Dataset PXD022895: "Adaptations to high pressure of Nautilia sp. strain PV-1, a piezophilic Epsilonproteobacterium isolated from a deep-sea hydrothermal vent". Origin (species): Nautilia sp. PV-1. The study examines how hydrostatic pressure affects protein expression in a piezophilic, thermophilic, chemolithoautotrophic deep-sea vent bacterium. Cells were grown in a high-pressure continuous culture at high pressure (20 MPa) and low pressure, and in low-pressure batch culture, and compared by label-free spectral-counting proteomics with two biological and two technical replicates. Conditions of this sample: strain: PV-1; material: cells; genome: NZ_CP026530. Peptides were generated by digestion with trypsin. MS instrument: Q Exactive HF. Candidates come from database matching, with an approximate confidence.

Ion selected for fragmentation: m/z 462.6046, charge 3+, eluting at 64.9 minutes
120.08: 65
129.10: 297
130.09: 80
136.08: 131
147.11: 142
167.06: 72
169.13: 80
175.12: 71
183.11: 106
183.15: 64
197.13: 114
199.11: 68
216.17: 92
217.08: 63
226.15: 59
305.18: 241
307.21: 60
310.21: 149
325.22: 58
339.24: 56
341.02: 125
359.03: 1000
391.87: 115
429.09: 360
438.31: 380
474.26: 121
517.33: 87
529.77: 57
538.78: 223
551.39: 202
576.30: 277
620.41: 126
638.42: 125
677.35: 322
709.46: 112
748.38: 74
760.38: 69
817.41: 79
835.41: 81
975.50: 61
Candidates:
1. KPVLLSATDGVGTK [0.99]
Modified residues: none | Chemical formula: C61H108N16O20 | Theoretical neutral mass: 1384.7926 Da | Bond coverage: 9 of 13 | Protein: Phosphoribosylformylglycinamidine cyclo-ligase (purM, B9L7H3) | Location: 54-67 | Order taken from the database: K1-P2, D9-V11, G12-T13
Peak annotations:
120.08: 65 ?
129.10: 297 y1-H2O
130.09: 80 y1-NH3
136.08: 131 ?
147.11: 142 y1
167.06: 72 ?
169.13: 80 ?
175.12: 71 ?
183.11: 106 ?
183.15: 64 ?
197.13: 114 ?
199.11: 68 ?
216.17: 92 ?
217.08: 63 ?
226.15: 59 b2
305.18: 241 y3
307.21: 60 b3-H2O
310.21: 149 internal-PVL
325.22: 58 b3
339.24: 56 ?
341.02: 125 ?
359.03: 1000 ?
391.87: 115 ?
429.09: 360 ?
438.31: 380 b4
474.26: 121 ?
517.33: 87 ?
529.77: 57 ?
538.78: 223 ?
551.39: 202 b5
576.30: 277 y6
620.41: 126 b6-H2O
638.42: 125 b6
677.35: 322 y7
709.46: 112 b7
748.38: 74 y8
760.38: 69 ?
817.41: 79 y9-H2O
835.41: 81 y9
975.50: 61 ?